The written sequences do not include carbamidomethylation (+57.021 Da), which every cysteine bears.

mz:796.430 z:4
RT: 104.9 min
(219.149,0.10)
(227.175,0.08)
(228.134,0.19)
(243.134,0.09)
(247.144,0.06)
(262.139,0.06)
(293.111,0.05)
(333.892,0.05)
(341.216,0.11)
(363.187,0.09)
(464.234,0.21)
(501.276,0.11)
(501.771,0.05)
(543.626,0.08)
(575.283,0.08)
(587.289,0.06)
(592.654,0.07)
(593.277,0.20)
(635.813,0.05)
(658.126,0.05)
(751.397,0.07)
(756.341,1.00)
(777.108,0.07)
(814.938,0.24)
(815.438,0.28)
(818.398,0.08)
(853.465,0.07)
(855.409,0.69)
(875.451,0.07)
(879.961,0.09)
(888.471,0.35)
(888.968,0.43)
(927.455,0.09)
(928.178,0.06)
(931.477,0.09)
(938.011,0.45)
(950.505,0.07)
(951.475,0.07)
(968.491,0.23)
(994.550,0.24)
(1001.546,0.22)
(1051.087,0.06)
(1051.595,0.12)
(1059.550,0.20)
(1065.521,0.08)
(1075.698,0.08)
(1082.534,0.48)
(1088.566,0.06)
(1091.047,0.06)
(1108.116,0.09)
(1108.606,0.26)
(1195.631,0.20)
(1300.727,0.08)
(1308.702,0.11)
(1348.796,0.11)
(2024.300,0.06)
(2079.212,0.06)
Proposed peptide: VFAENKEIQKLAEQFVLLNLVYETTDK
Estimated probability: 0.99
Other possibilities: none close
Modifications: none
Elemental formula: C146H232N34O45
Calculated mass: 3181.6911 Da
Share of listed intensity explained: 79%
Bonds covered: 17 of 26
From protein: Anterior gradient protein 2 homolog (AGR2, O95994)
Residues: 90-116
Precursor neutral mass: 3181.691 Da
Residues whose order the peaks leave open: V1-F2, A3-E7, K10-L11, A12-Q14, D26-K27
Peak identities:
mz,ion
756.34,y6
855.41,y7
1082.53,y9
938.01,b16++
888.97,b15++ 13C
888.47,b15++
815.44,b14++ 13C
994.55,b17++
814.94,b14++
968.49,y8
464.23,y4
1059.55,b9
1195.63,y10
593.28,y5
228.13,int(LN)
1051.60,b18++ 13C
341.22,int(LLN)
1308.70,y11
219.15,a2
1108.12,b19++
931.48,b8
243.13,int(EI)
363.19,y3
879.96,b15-NH3++
1300.73,b11
543.63,b14+++
227.18,int(LL)
1065.52,y9-NH3
818.40,b7
951.48,y8-NH3
592.65,b15+++
1051.09,b18++
247.14,b2
262.14,y2
293.11,int(YE)

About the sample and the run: Species of origin: Homo sapiens. Recorded for this sample: material: lung tissue; clinical group: lung adenocarcinoma tumor; method: nanoLC-MS/MS, Q Exactive Plus, data-dependent, label-free. enzyme=trypsin. Tandem mass spectra were obtained by HCD.